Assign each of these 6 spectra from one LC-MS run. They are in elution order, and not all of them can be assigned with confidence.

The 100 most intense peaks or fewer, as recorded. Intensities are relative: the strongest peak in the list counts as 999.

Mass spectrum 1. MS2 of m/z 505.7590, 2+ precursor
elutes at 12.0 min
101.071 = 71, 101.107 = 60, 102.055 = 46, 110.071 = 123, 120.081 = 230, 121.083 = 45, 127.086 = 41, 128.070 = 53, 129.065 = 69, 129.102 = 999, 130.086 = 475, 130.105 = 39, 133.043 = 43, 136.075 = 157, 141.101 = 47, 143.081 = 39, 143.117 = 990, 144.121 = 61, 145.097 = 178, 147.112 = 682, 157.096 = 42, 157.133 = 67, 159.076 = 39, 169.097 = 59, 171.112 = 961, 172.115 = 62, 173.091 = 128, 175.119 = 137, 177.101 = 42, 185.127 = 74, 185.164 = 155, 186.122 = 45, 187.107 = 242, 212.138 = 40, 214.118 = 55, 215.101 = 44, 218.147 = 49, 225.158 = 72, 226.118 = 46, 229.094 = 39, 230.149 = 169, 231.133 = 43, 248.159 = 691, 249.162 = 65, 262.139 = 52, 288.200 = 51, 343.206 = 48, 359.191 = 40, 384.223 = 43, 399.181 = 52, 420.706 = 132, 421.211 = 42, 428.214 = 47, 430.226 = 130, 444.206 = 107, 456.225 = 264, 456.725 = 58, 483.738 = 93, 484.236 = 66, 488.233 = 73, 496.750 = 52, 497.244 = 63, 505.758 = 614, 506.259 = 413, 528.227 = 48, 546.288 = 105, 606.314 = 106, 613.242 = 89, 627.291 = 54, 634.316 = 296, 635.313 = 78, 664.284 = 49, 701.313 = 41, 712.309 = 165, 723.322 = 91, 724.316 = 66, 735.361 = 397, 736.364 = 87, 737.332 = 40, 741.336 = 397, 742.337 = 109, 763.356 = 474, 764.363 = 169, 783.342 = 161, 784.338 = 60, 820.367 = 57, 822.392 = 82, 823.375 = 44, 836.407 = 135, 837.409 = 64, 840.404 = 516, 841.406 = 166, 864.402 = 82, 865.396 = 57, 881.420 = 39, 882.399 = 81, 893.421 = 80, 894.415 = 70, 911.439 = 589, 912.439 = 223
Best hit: VAVNVEETK plus a sodium ion in place of a proton (+21.982 Da), site not determined (prob. 0.90)
Labelled peaks: [(101.107, "imm K"), (102.055, "imm E"), (129.102, "y1-18"), (130.086, "y1-17"), (130.105, "y1-18 isotope"), (143.117, "a2"), (144.121, "a2 isotope"), (147.112, "y1"), (171.112, "b2"), (172.115, "b2 isotope"), (186.122, "int VN-28"), (214.118, "int VN"), (230.149, "y2-18"), (231.133, "y2-17"), (248.159, "y2"), (249.162, "y2 isotope"), (384.223, "b4"), (399.181, "y3"), (420.706, "y7^2"), (421.211, "y7^2 isotope"), (456.225, "y8^2"), (456.725, "y8^2 isotope"), (496.750, "parent-18^2"), (497.244, "parent-17^2"), (505.758, "parent^2"), (506.259, "parent^2 isotope"), (528.227, "y4"), (627.291, "y5"), (723.322, "y6-18"), (735.361, "a7"), (736.364, "a7 isotope"), (741.336, "y6"), (742.337, "y6 isotope"), (763.356, "b7"), (764.363, "b7 isotope"), (822.392, "y7-18"), (823.375, "y7-17"), (836.407, "a8"), (837.409, "a8 isotope"), (840.404, "y7"), (841.406, "y7 isotope"), (864.402, "b8"), (911.439, "y8"), (912.439, "y8 isotope")]

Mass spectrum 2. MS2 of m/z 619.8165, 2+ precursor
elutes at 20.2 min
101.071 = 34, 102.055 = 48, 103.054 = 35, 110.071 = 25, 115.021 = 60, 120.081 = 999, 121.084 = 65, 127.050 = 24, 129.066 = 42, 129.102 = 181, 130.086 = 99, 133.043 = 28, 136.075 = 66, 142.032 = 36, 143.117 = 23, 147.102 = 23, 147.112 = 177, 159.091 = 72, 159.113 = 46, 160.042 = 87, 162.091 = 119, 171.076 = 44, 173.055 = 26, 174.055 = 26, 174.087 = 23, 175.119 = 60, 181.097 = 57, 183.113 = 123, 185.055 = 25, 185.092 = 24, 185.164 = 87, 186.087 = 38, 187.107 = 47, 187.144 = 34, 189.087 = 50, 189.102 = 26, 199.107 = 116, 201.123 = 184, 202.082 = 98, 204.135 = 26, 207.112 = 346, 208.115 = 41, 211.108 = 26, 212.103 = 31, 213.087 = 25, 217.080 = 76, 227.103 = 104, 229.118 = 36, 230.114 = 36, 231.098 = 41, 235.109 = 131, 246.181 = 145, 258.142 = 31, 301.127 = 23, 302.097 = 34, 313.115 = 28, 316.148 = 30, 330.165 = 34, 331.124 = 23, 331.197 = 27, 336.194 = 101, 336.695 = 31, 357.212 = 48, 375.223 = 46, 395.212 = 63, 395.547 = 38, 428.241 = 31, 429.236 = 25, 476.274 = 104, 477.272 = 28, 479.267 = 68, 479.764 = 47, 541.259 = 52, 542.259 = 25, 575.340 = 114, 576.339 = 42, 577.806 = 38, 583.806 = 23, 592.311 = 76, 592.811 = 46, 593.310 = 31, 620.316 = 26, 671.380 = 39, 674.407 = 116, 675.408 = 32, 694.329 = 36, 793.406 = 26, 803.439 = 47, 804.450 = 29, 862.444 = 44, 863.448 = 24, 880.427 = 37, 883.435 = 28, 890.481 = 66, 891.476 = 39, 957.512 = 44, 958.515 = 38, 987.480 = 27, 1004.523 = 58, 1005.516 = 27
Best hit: FSNSEVVTEVK (prob. 0.99)
Mods: none | Calculated monoisotopic mass: 1237.6190 Da | Intensity explained: 56% | Cleavage: one end was not made by the enzyme
Labelled peaks: [(102.055, "imm E"), (120.081, "imm F"), (121.084, "imm F isotope"), (129.102, "y1-18"), (130.086, "y1-17"), (147.112, "y1"), (174.087, "int SN-28"), (183.113, "int VT-18"), (189.087, "int SE-28"), (201.123, "int VT"), (202.082, "int SN"), (207.112, "a2"), (208.115, "a2 isotope"), (211.108, "int EV-18"), (213.087, "int TE-18"), (217.080, "int SE"), (229.118, "int EV"), (231.098, "int TE"), (235.109, "b2"), (246.181, "y2"), (313.115, "int NSE-18"), (316.148, "int SEV"), (330.165, "int VTE"), (331.124, "int NSE"), (357.212, "y3-18"), (375.223, "y3"), (429.236, "int EVVT"), (476.274, "y4"), (575.340, "y5"), (576.339, "y5 isotope"), (674.407, "y6"), (675.408, "y6 isotope"), (890.481, "y8"), (1004.523, "y9")]

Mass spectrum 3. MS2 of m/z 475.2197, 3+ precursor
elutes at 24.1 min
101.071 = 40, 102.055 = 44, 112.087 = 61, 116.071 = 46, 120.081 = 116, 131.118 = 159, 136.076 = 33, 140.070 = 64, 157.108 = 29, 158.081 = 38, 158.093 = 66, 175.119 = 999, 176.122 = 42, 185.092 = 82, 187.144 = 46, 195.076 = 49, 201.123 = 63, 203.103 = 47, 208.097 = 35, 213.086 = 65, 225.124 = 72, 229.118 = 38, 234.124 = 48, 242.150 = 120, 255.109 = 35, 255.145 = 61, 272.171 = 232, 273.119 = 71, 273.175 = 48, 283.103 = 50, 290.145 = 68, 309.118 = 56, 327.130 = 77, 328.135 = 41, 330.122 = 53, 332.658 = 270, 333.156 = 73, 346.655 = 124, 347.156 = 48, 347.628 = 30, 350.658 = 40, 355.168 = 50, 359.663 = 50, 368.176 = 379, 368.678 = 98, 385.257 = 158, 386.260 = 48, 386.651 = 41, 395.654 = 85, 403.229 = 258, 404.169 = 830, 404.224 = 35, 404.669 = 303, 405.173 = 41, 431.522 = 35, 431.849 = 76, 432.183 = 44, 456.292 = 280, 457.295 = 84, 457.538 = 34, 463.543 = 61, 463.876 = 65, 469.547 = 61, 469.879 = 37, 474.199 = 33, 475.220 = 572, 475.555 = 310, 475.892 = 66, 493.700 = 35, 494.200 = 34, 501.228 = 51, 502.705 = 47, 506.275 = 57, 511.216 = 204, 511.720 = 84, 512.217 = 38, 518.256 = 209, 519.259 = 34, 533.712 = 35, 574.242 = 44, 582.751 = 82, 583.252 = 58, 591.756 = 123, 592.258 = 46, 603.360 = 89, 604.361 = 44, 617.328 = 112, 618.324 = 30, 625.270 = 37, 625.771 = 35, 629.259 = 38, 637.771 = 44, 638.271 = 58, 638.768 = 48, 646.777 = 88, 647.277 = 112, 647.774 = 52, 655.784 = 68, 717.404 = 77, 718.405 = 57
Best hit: IQVQGQDVDLDR and a calcium ion in place of two protons (+37.947 Da), position not fixed by the fragments (prob. 0.90)
Labelled peaks: [(101.071, "imm Q"), (112.087, "imm R-17"), (157.108, "y1-18"), (158.093, "y1-17"), (175.119, "y1"), (176.122, "y1 isotope"), (225.124, "b2-17"), (242.150, "b2"), (273.119, "y2-17"), (290.145, "y2"), (403.229, "y3"), (469.547, "parent-17^3"), (469.879, "parent-17^3 isotope"), (475.220, "parent^3"), (475.555, "parent^3 isotope"), (475.892, "parent^3 2nd isotope"), (501.228, "y4-17"), (518.256, "y4"), (519.259, "y4 isotope"), (533.712, "y9-17^2"), (582.751, "y10-18^2"), (583.252, "y10-18^2 isotope"), (591.756, "y10^2"), (592.258, "y10^2 isotope"), (617.328, "y5"), (646.777, "y11-18^2"), (647.277, "y11-17^2"), (647.774, "y11-17^2 isotope"), (655.784, "y11^2")]

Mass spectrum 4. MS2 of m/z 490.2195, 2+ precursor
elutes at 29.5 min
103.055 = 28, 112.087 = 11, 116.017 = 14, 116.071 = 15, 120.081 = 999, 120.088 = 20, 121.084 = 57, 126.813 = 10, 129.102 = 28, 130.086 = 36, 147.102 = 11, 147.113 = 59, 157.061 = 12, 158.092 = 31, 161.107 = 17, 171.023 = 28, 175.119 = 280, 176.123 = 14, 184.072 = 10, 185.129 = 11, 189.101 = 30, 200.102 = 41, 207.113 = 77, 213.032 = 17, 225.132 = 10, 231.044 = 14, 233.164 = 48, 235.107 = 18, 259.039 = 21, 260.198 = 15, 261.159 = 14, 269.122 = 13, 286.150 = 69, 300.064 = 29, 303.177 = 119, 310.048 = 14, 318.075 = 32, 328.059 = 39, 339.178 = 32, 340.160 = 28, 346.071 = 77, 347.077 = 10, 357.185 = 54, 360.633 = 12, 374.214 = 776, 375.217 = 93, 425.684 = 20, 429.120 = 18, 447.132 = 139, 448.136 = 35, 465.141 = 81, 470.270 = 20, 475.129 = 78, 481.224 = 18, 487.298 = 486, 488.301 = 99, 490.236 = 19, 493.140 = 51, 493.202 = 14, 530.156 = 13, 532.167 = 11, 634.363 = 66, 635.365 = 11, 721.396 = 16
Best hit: C[Pyro-carbamidomethyl]DSFIAQR (prob. 0.75)
Labelled peaks: [(112.087, "imm R-17"), (116.017, "a1"), (120.081, "imm F"), (121.084, "imm F isotope"), (158.092, "y1-17"), (175.119, "y1"), (176.123, "y1 isotope"), (185.129, "int IA"), (200.102, "int AQ"), (207.113, "int SF-28"), (231.044, "a2"), (233.164, "int FI-28"), (235.107, "int SF"), (259.039, "b2"), (261.159, "int FI"), (286.150, "y2-17"), (303.177, "y2"), (318.075, "a3"), (328.059, "b3-18"), (346.071, "b3"), (347.077, "b3 isotope"), (357.185, "y3-17"), (374.214, "y3"), (375.217, "y3 isotope"), (465.141, "a4"), (470.270, "y4-17"), (475.129, "b4-18"), (487.298, "y4"), (488.301, "y4 isotope"), (493.140, "b4"), (634.363, "y5"), (635.365, "y5 isotope"), (721.396, "y6")]

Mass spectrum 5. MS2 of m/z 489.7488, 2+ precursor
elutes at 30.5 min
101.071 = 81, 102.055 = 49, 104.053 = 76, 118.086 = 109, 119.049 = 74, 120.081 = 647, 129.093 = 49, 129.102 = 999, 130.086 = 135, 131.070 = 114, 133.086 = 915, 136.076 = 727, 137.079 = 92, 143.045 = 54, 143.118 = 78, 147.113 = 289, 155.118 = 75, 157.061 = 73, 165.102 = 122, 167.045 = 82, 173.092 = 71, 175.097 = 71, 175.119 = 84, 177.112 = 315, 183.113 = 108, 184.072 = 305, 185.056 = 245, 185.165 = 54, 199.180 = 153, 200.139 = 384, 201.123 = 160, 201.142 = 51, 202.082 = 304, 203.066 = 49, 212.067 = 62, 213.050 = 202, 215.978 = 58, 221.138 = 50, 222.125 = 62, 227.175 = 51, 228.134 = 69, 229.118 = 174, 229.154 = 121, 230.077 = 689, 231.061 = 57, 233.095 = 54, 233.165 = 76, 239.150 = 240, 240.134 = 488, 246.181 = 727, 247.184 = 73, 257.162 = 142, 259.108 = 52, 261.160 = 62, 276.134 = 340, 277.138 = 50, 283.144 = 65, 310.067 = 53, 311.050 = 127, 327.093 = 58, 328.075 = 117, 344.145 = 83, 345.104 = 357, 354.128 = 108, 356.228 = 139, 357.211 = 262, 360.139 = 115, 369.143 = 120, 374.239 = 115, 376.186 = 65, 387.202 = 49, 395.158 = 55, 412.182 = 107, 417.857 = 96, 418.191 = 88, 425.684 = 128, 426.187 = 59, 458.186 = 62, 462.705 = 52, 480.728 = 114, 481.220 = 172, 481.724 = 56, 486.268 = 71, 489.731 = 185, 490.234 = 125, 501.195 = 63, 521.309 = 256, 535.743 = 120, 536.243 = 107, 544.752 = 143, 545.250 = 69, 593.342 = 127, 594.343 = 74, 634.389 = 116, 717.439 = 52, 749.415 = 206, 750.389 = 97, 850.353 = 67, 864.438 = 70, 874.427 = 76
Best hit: NDDLFQKV (prob. 0.99)
Mods: none | Calculated monoisotopic mass: 977.4818 Da | Intensity explained: 31% | Cleavage: one end was not made by the enzyme
Labelled peaks: [(101.071, "imm Q"), (118.086, "y1"), (120.081, "imm F"), (202.082, "a2"), (212.067, "b2-18"), (213.050, "b2-17"), (229.154, "y2-17"), (230.077, "b2"), (246.181, "y2"), (247.184, "y2 isotope"), (261.160, "y4^2"), (327.093, "b3-18"), (328.075, "b3-17"), (344.145, "int DDL"), (345.104, "b3"), (356.228, "y3-18"), (357.211, "y3-17"), (374.239, "y3"), (376.186, "int DLF"), (458.186, "b4"), (521.309, "y4"), (634.389, "y5"), (749.415, "y6"), (864.438, "y7")]

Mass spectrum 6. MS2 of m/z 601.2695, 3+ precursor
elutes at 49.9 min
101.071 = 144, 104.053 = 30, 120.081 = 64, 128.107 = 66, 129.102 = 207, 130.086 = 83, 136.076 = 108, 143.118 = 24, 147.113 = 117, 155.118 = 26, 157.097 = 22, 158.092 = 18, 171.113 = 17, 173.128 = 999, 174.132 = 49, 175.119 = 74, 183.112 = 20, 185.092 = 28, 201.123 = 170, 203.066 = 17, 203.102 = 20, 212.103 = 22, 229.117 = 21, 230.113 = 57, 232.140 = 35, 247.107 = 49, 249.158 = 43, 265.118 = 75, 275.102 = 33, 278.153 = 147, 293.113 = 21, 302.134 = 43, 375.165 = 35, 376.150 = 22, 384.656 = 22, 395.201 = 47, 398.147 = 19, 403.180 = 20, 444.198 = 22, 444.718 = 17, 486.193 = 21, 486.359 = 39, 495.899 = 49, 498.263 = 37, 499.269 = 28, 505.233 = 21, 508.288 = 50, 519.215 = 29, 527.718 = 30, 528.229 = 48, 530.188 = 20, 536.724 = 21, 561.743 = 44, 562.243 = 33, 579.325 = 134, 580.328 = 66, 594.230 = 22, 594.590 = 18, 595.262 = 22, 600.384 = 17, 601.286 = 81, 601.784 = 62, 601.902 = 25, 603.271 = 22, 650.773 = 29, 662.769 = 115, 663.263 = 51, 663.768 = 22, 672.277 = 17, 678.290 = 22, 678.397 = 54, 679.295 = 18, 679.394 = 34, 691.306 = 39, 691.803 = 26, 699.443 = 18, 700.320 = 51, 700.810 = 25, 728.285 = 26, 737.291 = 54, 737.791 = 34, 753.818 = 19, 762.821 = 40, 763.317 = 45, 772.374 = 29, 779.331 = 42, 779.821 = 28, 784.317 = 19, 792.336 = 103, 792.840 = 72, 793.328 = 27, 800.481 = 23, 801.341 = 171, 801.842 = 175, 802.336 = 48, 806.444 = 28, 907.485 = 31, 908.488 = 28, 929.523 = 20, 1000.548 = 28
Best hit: TVSDVLDQQVGQTDMK, carrying a calcium ion in place of two protons (+37.947 Da) at an undetermined site (prob. 0.40)
Labelled peaks: [(101.071, "imm Q"), (104.053, "imm M"), (129.102, "y1-18"), (130.086, "y1-17"), (147.113, "y1"), (157.097, "int VG"), (173.128, "a2"), (174.132, "a2 isotope"), (183.112, "b2-18"), (201.123, "b2"), (203.066, "int SD"), (212.103, "int QT-18"), (230.113, "int QT"), (278.153, "y2"), (302.134, "int VSD"), (375.165, "y3-18"), (376.150, "y3-17"), (403.180, "b4"), (444.718, "y8-18^2"), (594.230, "y10^2"), (595.262, "parent-18^3"), (650.773, "y11^2"), (691.306, "y12-18^2"), (691.803, "y12-18^2 isotope"), (700.320, "y12^2"), (792.336, "y14-18^2"), (792.840, "y14-18^2 isotope"), (801.341, "y14^2"), (801.842, "y14^2 isotope")]

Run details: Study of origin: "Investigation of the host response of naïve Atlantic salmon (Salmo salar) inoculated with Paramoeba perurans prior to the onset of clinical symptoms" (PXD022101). The sample is from Salmo salar. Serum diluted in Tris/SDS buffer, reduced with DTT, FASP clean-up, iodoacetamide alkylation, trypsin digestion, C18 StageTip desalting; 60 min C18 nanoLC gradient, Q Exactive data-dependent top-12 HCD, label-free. The sample: material: blood serum. The proteins had been digested by trypsin. How were the spectra acquired? On Q Exactive, using HCD.